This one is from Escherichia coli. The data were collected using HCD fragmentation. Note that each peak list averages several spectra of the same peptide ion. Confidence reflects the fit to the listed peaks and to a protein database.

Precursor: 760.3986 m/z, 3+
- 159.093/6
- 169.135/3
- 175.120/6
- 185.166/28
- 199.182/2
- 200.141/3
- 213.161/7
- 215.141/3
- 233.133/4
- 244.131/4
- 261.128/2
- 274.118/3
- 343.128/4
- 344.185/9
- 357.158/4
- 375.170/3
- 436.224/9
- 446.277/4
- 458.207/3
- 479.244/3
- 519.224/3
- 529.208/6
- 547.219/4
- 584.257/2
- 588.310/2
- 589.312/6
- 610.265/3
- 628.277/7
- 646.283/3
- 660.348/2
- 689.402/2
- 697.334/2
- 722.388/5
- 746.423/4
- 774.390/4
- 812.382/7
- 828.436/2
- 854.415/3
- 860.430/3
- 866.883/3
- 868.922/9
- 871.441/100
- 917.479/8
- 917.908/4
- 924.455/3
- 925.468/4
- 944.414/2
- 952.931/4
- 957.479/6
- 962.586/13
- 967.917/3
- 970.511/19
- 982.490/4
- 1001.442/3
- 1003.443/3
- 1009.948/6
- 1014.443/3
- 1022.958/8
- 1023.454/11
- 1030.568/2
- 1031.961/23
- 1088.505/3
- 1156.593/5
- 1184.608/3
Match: PVEELNIITCHLGNGGSVSAIR - 0.90
Modified residues: none
Elemental formula: C97H163N29O32S
Matched intensity: 7%
Cleavages seen: 6 of 21
Protein's organism: Escherichia coli
Matched peaks: y10 at 917.479; y1 at 175.120; y8 at 746.423; y4 at 446.277; a2 at 169.135; y11 at 1030.568; y7 at 689.402